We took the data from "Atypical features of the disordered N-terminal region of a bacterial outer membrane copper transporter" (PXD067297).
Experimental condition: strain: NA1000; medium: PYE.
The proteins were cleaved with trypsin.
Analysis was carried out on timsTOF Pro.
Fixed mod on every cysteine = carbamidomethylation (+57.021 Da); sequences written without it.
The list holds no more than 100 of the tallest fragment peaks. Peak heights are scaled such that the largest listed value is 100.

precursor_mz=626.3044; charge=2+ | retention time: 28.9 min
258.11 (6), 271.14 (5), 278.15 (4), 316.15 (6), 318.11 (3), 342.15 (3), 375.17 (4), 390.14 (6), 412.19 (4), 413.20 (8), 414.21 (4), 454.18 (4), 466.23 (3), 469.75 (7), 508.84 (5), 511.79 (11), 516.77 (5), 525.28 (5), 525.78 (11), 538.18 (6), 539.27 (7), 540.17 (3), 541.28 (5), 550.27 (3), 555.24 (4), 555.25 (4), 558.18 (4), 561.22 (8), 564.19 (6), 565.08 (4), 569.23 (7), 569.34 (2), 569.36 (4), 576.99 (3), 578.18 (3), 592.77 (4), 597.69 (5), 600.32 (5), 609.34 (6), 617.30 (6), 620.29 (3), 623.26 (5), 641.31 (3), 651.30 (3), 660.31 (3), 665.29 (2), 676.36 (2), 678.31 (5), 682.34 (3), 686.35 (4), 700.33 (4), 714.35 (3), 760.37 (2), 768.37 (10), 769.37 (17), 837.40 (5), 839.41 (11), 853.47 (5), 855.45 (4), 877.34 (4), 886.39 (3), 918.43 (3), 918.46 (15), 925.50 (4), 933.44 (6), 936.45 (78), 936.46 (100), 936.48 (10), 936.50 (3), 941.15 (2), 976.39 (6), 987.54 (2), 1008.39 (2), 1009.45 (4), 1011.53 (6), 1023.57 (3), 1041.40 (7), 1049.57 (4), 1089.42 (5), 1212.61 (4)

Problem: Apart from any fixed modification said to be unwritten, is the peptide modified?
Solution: No, none.

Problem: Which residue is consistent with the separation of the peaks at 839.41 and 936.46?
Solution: Gap of 97.05 observed, consistent with residue mass 97.05 for proline (P).

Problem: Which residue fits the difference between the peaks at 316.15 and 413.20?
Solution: Peak-to-peak difference 97.05; matches proline (P), residue mass 97.05.

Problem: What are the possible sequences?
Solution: SDLPATQFNMK (confidence 99%)

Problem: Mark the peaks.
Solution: 278.15 -> y2, 316.15 -> b3, 375.17 -> y3-NH3, 413.20 -> b4, 466.23 -> b5-H2O, 525.28 -> y9++, 539.27 -> y4, 617.30 -> p-H2O++, 768.37 -> y6, 839.41 -> y7, 918.46 -> y8-H2O, 936.46 -> y8